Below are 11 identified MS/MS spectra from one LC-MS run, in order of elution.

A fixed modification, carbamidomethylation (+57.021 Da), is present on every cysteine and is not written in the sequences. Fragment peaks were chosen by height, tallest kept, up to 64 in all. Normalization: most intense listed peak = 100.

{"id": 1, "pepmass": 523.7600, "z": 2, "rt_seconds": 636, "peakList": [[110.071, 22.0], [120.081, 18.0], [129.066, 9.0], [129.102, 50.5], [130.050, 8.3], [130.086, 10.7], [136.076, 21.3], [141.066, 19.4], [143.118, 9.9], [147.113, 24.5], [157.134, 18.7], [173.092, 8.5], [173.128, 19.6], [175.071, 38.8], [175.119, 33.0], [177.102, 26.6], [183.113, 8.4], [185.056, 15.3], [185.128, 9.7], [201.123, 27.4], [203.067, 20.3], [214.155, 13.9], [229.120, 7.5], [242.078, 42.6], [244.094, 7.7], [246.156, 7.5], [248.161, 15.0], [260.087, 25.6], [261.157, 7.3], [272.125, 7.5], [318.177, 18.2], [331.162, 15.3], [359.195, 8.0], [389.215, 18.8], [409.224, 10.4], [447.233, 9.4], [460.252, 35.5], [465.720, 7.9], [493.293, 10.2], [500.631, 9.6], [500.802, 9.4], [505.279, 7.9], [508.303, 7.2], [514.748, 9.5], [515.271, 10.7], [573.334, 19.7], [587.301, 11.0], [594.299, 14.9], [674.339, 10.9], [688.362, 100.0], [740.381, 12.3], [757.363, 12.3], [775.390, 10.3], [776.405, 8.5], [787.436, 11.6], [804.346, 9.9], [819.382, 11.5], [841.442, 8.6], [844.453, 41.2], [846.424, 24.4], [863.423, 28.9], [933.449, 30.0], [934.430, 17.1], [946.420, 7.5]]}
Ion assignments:
| m/z | ion |
|---|---|
| 147.11 | y1 +K |
| 261.16 | y2 +N |
| 318.18 | y3 +G |
| 389.22 | y4 +A |
| 460.25 | y5 +A |
| 573.33 | y6 +I |
| 688.36 | y7 +D |
| 787.44 | y8 +V |
| 844.45 | y9 +G |
| 203.07 | b2 +DS |
| 260.09 | b3 +G |
| 129.10 | y1-H2O |
| 130.09 | y1-NH3 |
| 185.06 | b2-H2O |
| 242.08 | b3-H2O |
| 175.07 | a2 |
| 514.75 | parent-H2O++ |
| 272.13 | internal GVD |
First choice: DSGVDIAAGNK (prob. 0.99)
Calculated monoisotopic mass: 1045.5040 Da | Share of listed intensity explained: 44% | Bond coverage: 9 of 10 | Precursor neutral mass: 1045.505 Da

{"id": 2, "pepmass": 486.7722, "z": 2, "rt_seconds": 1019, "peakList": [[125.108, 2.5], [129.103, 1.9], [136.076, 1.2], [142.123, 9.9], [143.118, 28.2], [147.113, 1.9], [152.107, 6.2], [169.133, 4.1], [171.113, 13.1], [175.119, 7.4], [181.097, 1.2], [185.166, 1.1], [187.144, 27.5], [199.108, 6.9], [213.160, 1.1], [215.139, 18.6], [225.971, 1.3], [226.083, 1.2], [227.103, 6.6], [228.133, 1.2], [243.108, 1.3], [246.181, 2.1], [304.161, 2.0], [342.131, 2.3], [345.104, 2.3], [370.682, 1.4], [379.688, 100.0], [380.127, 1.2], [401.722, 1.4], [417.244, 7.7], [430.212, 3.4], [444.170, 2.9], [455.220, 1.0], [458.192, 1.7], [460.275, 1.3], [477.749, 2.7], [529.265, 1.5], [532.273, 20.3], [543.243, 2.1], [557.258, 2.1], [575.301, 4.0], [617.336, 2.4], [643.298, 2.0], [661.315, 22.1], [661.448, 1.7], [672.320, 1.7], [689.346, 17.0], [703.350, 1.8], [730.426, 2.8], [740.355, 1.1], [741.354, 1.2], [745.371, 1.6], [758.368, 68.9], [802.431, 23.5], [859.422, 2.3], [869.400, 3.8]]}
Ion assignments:
| m/z | ion |
|---|---|
| 147.11 | y1 +K |
| 246.18 | y2 +V |
| 460.28 | y4 +DV |
| 575.30 | y5 +D |
| 689.35 | y6 +N |
| 802.43 | y7 +I |
| 401.72 | y7++ |
| 171.11 | b2 +AV |
| 129.10 | y1-H2O |
| 672.32 | y6-NH3 |
| 143.12 | a2 |
| 345.10 | internal NDD |
| 444.17 | internal NDDV |
| 458.19 | internal INDD |
First choice: AVINDDVVK (prob. 0.99)
Calculated monoisotopic mass: 971.5288 Da | Share of listed intensity explained: 22% | Bond coverage: 6 of 8 | Precursor neutral mass: 971.530 Da
Probable co-eluting peptide: LTPEDIER (2+), giving y1 175.12, b2 215.14, y2 304.16, y3 417.24, y4 532.27, y5 661.32, y6 758.37

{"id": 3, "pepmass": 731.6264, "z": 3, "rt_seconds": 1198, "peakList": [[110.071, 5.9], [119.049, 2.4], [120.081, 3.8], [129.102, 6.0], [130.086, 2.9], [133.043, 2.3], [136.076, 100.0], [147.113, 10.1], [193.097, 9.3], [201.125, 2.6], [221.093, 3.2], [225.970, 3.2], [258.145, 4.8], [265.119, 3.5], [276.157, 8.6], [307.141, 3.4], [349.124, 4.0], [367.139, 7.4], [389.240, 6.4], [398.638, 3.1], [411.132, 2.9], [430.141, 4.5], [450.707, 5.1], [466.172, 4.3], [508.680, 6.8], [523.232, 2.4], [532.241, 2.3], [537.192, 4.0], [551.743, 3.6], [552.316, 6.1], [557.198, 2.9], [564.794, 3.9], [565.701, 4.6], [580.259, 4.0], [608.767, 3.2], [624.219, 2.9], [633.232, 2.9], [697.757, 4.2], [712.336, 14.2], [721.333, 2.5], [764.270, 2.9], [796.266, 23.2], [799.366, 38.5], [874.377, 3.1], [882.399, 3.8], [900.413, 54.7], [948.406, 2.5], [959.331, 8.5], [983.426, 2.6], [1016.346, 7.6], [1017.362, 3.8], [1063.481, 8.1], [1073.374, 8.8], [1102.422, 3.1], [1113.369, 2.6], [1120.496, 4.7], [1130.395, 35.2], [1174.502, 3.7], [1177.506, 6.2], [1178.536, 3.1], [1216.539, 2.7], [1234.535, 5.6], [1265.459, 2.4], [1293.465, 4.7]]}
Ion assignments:
| m/z | ion |
|---|---|
| 147.11 | y1 +K |
| 276.16 | y2 +E |
| 389.24 | y3 +L |
| 712.34 | y5 +CY |
| 799.37 | y6 +S |
| 900.41 | y7 +T |
| 450.71 | y7++ |
| 1063.48 | y8 +Y |
| 532.24 | y8++ |
| 1120.50 | y9 +G |
| 1234.54 | y11 +GG |
| 367.14 | b3 +NDH |
| 624.22 | b5 +PC |
| 796.27 | b7 +GD |
| 398.64 | b7++ |
| 959.33 | b8 +Y |
| 1016.35 | b9 +G |
| 508.68 | b9++ |
| 1073.37 | b10 +G |
| 537.19 | b10++ |
| 1130.40 | b11 +G |
| 565.70 | b11++ |
| 1293.47 | b12 +Y |
| 697.76 | b13++ +T |
| 129.10 | y1-H2O |
| 130.09 | y1-NH3 |
| 258.15 | y2-H2O |
| 882.40 | y7-H2O |
| 523.23 | y8-H2O++ |
| 551.74 | y9-H2O++ |
| 580.26 | y10-H2O++ |
| 1216.54 | y11-H2O |
| 608.77 | y11-H2O++ |
| 349.12 | b3-H2O |
| 1113.37 | b11-NH3 |
| 1265.46 | a12 |
| 193.10 | internal YG-CO |
| 221.09 | internal YG |
| 265.12 | internal YT |
| 411.13 | internal SCY |
| 430.14 | internal PCGD |
| 110.07 | imm. H |
| 133.04 | imm. C(cam) |
| 136.08 | imm. Y |
First choice: NDHPCGDYGGGYTSCYLEK (prob. 0.99)
Calculated monoisotopic mass: 2191.8575 Da | Share of listed intensity explained: 87% | Bond coverage: 13 of 18 | Precursor neutral mass: 2191.857 Da

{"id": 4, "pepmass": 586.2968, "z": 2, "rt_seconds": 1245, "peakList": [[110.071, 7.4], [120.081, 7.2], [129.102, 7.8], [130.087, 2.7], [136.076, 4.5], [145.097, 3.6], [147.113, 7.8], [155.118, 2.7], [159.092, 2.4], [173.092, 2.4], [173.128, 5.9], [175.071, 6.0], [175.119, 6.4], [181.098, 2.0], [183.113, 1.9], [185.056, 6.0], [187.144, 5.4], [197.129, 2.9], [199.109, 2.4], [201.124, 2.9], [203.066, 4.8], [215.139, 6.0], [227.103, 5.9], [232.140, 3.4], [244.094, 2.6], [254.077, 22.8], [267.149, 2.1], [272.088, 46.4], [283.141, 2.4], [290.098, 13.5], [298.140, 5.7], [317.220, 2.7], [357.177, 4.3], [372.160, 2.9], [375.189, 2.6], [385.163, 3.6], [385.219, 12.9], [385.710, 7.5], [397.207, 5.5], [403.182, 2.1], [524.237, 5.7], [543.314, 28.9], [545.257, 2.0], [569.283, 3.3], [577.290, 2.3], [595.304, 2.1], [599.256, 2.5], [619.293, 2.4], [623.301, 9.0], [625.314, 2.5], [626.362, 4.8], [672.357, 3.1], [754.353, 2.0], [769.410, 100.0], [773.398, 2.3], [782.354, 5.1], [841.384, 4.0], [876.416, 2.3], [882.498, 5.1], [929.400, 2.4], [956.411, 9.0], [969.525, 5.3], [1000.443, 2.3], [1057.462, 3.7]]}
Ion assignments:
| m/z | ion |
|---|---|
| 147.11 | y1 +K |
| 317.22 | y3 +AV |
| 543.31 | y5 +PE |
| 672.36 | y6 +E |
| 769.41 | y7 +P |
| 882.50 | y8 +L |
| 969.53 | y9 +S |
| 203.07 | b2 +DS |
| 290.10 | b3 +S |
| 403.18 | b4 +L |
| 129.10 | y1-H2O |
| 130.09 | y1-NH3 |
| 185.06 | b2-H2O |
| 272.09 | b3-H2O |
| 175.07 | a2 |
| 375.19 | a4 |
| 577.29 | parent-H2O++ |
| 173.13 | internal SL-CO |
| 183.11 | internal SL-H2O |
| 199.11 | internal PE-CO |
| 201.12 | internal SL |
| 227.10 | internal PE |
| 298.14 | internal PEA |
| 397.21 | internal PEAV |
| 524.24 | internal PEPEA |
| 623.30 | internal PEPEAV |
First choice: DSSLPEPEAVK (prob. 0.99)
Calculated monoisotopic mass: 1170.5768 Da | Share of listed intensity explained: 63% | Bond coverage: 7 of 10 | Precursor neutral mass: 1170.579 Da

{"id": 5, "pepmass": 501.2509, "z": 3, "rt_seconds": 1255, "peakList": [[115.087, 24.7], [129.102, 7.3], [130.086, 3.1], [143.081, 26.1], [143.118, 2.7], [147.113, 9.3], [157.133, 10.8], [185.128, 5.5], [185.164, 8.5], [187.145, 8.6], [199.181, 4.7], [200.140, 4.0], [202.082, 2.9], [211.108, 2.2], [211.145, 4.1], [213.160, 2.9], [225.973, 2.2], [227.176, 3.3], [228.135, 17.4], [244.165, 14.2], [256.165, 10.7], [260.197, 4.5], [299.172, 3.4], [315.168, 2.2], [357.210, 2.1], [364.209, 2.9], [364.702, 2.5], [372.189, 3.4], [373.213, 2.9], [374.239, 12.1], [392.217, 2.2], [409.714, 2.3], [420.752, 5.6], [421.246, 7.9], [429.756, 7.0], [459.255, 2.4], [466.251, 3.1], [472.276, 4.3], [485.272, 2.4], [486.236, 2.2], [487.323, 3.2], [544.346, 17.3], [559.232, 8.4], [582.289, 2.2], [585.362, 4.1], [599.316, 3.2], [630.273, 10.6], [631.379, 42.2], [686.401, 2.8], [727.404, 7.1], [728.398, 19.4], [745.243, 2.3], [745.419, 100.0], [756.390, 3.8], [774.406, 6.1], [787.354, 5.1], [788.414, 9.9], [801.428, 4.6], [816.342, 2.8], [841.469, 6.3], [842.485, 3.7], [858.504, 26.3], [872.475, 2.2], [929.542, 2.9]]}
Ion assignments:
| m/z | ion |
|---|---|
| 147.11 | y1 +K |
| 244.17 | y2 +P |
| 472.28 | y4 +DI |
| 585.36 | y5 +I |
| 686.40 | y6 +T |
| 801.43 | y7 +D |
| 872.48 | y8 +A |
| 559.23 | b5 |
| 630.27 | b6 +A |
| 816.34 | b8 +AD |
| 129.10 | y1-H2O |
| 130.09 | y1-NH3 |
| 392.22 | y7-H2O++ |
First choice: KDEDAAADTIDIPK (prob. 0.90)
Calculated monoisotopic mass: 1500.7308 Da | Share of listed intensity explained: 14% | Bond coverage: 8 of 13 | Precursor neutral mass: 1500.731 Da
Probable co-eluting peptide: AAINSGINLK (2+), giving b2 143.08, b3 256.17, y2 260.20, y3 374.24, y4 487.32, y5 544.35, y6 631.38, y7 745.42, y8 858.50, y9 929.54

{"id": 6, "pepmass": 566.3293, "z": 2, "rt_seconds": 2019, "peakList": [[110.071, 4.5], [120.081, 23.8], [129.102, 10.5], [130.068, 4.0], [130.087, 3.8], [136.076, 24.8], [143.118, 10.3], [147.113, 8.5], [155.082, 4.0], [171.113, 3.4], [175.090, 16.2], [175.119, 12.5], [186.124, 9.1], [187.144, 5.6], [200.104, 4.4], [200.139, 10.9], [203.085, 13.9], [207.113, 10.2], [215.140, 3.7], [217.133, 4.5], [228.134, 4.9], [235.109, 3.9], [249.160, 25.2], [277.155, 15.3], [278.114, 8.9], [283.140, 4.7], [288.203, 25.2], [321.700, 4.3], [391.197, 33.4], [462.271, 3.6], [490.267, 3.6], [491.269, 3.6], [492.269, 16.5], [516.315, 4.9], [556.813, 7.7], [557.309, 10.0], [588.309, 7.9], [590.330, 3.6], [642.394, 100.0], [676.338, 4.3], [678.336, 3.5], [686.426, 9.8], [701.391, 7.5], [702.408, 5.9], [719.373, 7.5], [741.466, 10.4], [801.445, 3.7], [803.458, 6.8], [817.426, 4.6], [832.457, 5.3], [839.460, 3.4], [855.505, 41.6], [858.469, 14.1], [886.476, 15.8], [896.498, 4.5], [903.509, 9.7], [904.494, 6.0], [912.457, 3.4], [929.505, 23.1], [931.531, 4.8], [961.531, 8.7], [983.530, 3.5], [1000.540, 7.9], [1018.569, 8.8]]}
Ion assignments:
| m/z | ion |
|---|---|
| 175.12 | y1 +R |
| 288.20 | y2 +I |
| 642.39 | y6 |
| 321.70 | y6++ |
| 741.47 | y7 +V |
| 855.51 | y8 +N |
| 1018.57 | y9 +Y |
| 277.16 | b2 +IY |
| 391.20 | b3 +N |
| 490.27 | b4 +V |
| 249.16 | a2 |
| 462.27 | a4 |
| 187.14 | internal TI-CO |
| 215.14 | internal TI |
| 278.11 | internal YN |
| 136.08 | imm. Y |
First choice: IYNVPVGTIR (prob. 0.99)
Calculated monoisotopic mass: 1130.6448 Da | Share of listed intensity explained: 47% | Bond coverage: 6 of 9 | Precursor neutral mass: 1130.644 Da
Probable co-eluting peptide: FPGQLNADLR (2+), giving y5 588.31, y6 701.39, y8 886.48, y9 983.53

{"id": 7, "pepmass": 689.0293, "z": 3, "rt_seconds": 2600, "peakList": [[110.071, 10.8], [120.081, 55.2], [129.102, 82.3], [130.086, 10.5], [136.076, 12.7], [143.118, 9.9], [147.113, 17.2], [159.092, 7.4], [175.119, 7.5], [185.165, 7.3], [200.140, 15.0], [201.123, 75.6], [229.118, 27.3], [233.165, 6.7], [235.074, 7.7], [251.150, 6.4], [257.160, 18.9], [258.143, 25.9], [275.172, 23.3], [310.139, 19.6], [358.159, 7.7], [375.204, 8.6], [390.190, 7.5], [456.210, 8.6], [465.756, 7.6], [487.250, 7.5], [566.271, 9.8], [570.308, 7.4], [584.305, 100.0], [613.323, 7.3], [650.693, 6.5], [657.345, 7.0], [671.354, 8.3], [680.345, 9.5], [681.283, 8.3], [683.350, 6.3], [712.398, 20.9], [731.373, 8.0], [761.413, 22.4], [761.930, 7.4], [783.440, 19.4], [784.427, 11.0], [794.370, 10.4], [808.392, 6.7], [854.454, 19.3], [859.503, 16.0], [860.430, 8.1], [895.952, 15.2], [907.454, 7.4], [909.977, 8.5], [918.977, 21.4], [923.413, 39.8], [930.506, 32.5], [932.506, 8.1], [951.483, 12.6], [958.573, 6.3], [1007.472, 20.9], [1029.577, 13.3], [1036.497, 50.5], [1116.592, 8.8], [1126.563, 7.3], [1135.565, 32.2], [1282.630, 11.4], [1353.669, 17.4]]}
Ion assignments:
| m/z | ion |
|---|---|
| 147.11 | y1 +K |
| 275.17 | y2 +Q |
| 487.25 | y4 +PD |
| 584.31 | y5 +P |
| 712.40 | y6 +K |
| 783.44 | y7 +A |
| 930.51 | y8 +F |
| 465.76 | y8++ |
| 1029.58 | y9 +V |
| 854.45 | y15++ |
| 918.98 | y16++ +E |
| 229.12 | b2 +DL |
| 358.16 | b3 +E |
| 681.28 | b6 +GEH |
| 794.37 | b7 +I |
| 923.41 | b8 +E |
| 1036.50 | b9 +I |
| 1135.57 | b10 +V |
| 1282.63 | b11 +F |
| 1353.67 | b12 +A |
| 895.95 | b16++ |
| 129.10 | y1-H2O |
| 130.09 | y1-NH3 |
| 257.16 | y2-H2O |
| 258.14 | y2-NH3 |
| 909.98 | y16-H2O++ |
| 201.12 | a2 |
| 683.35 | parent-NH3+++ |
| 200.14 | internal AK |
| 251.15 | internal HI |
| 310.14 | internal PPD |
| 110.07 | imm. H |
| 120.08 | imm. F |
First choice: DLEGEHIEIVFAKPPDQK (prob. 0.90)
Calculated monoisotopic mass: 2064.0528 Da | Share of listed intensity explained: 74% | Bond coverage: 13 of 17 | Precursor neutral mass: 2064.066 Da

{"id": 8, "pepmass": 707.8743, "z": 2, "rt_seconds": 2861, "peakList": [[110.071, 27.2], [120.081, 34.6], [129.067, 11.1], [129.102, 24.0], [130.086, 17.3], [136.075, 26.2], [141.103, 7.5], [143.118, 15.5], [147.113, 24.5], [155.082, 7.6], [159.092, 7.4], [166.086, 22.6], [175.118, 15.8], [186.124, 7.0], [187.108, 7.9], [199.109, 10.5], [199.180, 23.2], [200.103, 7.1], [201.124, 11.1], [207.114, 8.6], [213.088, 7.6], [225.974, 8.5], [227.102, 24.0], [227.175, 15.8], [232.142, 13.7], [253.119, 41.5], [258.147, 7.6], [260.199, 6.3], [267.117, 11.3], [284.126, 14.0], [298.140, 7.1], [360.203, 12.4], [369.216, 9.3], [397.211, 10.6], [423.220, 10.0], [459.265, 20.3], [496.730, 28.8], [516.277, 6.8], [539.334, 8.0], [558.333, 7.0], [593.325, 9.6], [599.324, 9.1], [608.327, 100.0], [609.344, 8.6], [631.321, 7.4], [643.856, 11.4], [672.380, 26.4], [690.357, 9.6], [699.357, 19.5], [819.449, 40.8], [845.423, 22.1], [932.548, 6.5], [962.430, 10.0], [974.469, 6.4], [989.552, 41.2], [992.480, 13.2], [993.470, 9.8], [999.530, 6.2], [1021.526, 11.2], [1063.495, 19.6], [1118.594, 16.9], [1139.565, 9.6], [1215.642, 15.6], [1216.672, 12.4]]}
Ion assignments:
| m/z | ion |
|---|---|
| 175.12 | y1 +R |
| 232.14 | y2 +G |
| 360.20 | y3 +Q |
| 459.27 | y4 +V |
| 558.33 | y5 +V |
| 672.38 | y6 +N |
| 819.45 | y7 +F |
| 932.55 | y8 +L |
| 989.55 | y9 +G |
| 1118.59 | y10 +E |
| 1215.64 | y11 +P |
| 608.33 | y11++ |
| 643.86 | y12++ +A |
| 129.07 | b2 +AG |
| 200.10 | b3 +A |
| 599.32 | y11-H2O++ |
| 699.36 | parent-NH3++ |
| 284.13 | internal PEG |
| 298.14 | internal APE |
| 397.21 | internal PEGL |
| 120.08 | imm. F |
First choice: AGAPEGLFNVVQGR (prob. 0.99)
Calculated monoisotopic mass: 1413.7365 Da | Share of listed intensity explained: 43% | Bond coverage: 12 of 13 | Protein match: Putative aldehyde dehydrogenase family 9 member A1-B-like (F2P81_000868, A0A2U9BKI2) | Precursor neutral mass: 1413.734 Da

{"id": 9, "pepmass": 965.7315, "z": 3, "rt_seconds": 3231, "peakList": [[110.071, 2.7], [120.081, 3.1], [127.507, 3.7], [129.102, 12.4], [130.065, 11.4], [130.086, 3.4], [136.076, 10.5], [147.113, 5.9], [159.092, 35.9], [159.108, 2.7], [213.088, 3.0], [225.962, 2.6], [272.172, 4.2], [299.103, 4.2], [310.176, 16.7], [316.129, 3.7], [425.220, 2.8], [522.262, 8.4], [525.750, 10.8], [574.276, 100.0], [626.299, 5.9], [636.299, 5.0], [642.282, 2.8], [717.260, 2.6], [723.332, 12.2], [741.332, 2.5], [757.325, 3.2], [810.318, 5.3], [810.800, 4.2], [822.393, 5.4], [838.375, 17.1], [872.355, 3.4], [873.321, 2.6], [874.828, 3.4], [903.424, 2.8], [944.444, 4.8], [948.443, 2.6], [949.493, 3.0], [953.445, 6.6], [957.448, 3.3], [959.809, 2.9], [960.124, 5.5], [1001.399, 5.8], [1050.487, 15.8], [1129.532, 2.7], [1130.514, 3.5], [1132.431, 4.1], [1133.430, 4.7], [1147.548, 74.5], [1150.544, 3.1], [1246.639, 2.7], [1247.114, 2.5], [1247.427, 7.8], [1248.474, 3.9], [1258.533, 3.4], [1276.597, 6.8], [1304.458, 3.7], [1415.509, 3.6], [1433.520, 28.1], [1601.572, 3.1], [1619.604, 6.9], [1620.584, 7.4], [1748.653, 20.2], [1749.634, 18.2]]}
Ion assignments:
| m/z | ion |
|---|---|
| 147.11 | y1 +K |
| 310.18 | y2 +Y |
| 522.26 | y4 +PD |
| 636.30 | y5 +N |
| 723.33 | y6 +S |
| 822.39 | y7 +V |
| 953.45 | y8 +M |
| 1050.49 | y9 +P |
| 525.75 | y9++ |
| 1147.55 | y10 +P |
| 574.28 | y10++ |
| 1276.60 | y11 +E |
| 642.28 | b5 |
| 757.33 | b6 +D |
| 872.36 | b7 +D |
| 1001.40 | b8 +E |
| 1132.43 | b9 +M |
| 1247.43 | b10 +D |
| 1304.46 | b11 +G |
| 1433.52 | b12 +E |
| 717.26 | b12++ |
| 1619.60 | b13 +W |
| 1748.65 | b14 +E |
| 874.83 | b14++ |
| 129.10 | y1-H2O |
| 130.09 | y1-NH3 |
| 1129.53 | y10-H2O |
| 1130.51 | y10-NH3 |
| 1415.51 | b12-H2O |
| 1601.57 | b13-H2O |
| 213.09 | internal PD |
| 316.13 | internal EW |
| 425.22 | internal PPMV |
| 626.30 | internal PPMVSN |
| 136.08 | imm. Y |
| 159.09 | imm. W |
| 1133.43 | b9 isotope |
First choice: KPDDWDDEMDGEWEPPMVSNPDYK (prob. 0.99)
Calculated monoisotopic mass: 2894.1687 Da | Share of listed intensity explained: 77% | Bond coverage: 18 of 23 | Precursor neutral mass: 2894.173 Da

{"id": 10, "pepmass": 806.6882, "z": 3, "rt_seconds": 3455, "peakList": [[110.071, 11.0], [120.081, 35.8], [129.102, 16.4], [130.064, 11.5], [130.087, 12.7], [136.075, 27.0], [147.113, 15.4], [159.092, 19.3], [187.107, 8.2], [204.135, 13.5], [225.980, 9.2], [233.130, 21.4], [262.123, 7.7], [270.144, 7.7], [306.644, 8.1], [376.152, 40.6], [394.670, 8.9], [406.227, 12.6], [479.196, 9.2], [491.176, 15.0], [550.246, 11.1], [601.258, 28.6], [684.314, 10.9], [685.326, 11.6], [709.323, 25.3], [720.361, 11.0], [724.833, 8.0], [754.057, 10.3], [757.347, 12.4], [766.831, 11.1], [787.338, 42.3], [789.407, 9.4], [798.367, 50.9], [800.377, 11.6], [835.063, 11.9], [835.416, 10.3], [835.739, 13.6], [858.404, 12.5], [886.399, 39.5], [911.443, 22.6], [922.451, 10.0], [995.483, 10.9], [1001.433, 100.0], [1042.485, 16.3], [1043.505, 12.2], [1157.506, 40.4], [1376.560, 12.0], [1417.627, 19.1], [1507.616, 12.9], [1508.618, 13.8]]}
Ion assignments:
| m/z | ion |
|---|---|
| 147.11 | y1 +K |
| 406.23 | y4 +AST |
| 684.31 | y6 +YD |
| 798.37 | y7 +N |
| 911.44 | y8 +I |
| 1042.49 | y9 +M |
| 1157.51 | y10 +D |
| 1417.63 | y12 +PY |
| 709.32 | y12++ |
| 766.83 | y13++ +D |
| 601.26 | b5 |
| 787.34 | b6 +W |
| 886.40 | b7 +V |
| 1001.43 | b8 +D |
| 1376.56 | b11 +PYD |
| 1507.62 | b12 +M |
| 129.10 | y1-H2O |
| 130.09 | y1-NH3 |
| 159.09 | y3-H2O++ |
| 120.08 | b2-NH3++ |
| 858.40 | a7 |
| 376.15 | internal DPY |
| 491.18 | internal DPYD |
| 136.08 | imm. Y |
| 1508.62 | b12 isotope |
First choice: RVDDDWVDPYDMINYDASTK (prob. 0.99)
Calculated monoisotopic mass: 2417.0482 Da | Share of listed intensity explained: 71% | Bond coverage: 11 of 19 | Precursor neutral mass: 2417.043 Da

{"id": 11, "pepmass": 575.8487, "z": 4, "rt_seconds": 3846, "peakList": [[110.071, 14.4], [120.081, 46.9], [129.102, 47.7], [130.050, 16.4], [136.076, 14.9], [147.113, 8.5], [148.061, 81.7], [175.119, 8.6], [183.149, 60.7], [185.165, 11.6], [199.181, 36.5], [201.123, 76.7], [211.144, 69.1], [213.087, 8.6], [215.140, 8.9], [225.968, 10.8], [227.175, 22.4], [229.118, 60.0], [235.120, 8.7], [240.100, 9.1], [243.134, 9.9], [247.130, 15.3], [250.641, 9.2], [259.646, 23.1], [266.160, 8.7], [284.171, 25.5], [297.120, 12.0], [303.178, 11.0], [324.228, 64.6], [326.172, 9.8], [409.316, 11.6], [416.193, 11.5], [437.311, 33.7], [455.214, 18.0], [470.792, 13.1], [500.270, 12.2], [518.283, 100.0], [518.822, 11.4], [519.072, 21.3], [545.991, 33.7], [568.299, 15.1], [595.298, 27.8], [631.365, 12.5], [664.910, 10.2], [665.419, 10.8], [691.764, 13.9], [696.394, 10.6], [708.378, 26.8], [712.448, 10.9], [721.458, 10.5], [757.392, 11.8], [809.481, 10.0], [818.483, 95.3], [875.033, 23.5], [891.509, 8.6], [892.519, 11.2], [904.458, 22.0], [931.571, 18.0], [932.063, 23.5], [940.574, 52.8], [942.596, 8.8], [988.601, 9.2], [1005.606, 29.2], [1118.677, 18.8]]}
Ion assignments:
| m/z | ion |
|---|---|
| 147.11 | y1 +K |
| 284.17 | y2 +H |
| 518.28 | y4 +PH |
| 259.65 | y4++ |
| 631.37 | y5 +I |
| 940.57 | y8 +PVL |
| 470.79 | y8++ |
| 712.45 | y12++ |
| 818.48 | y14++ +PD |
| 545.99 | y14+++ |
| 875.03 | y15++ +I |
| 931.57 | y16++ +I |
| 518.82 | y18++++ +PL |
| 229.12 | b2 +VE |
| 326.17 | b3 +P |
| 665.42 | b6 +LII |
| 129.10 | y1-H2O |
| 266.16 | y2-H2O |
| 500.27 | y4-H2O |
| 809.48 | y14-H2O++ |
| 932.06 | b17-NH3++ |
| 201.12 | a2 |
| 324.23 | internal PLI |
| 437.31 | internal PLII |
| 455.21 | internal PDLE |
| 568.30 | internal PDLEL |
| 696.39 | internal PDLELK |
| 110.07 | imm. H |
| 519.07 | y18++++ isotope |
First choice: VEPLIIPDLELKPVLIPHHK (prob. 0.99)
Calculated monoisotopic mass: 2299.3668 Da | Share of listed intensity explained: 55% | Bond coverage: 11 of 19 | Precursor neutral mass: 2299.366 Da

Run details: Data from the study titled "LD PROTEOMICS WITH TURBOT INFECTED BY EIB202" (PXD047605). The material is from Scophthalmus maximus. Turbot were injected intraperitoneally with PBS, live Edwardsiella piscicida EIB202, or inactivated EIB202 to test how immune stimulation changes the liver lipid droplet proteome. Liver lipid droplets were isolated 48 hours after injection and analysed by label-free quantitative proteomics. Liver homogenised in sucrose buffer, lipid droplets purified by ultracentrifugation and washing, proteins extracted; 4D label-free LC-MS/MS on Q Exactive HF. Recorded for this sample: material: liver lipid droplets; time: 48 hours post-injection; treatment: PBS injection (control). The protease used was trypsin. The instrument was Q Exactive HF, and the fragmentation method was HCD.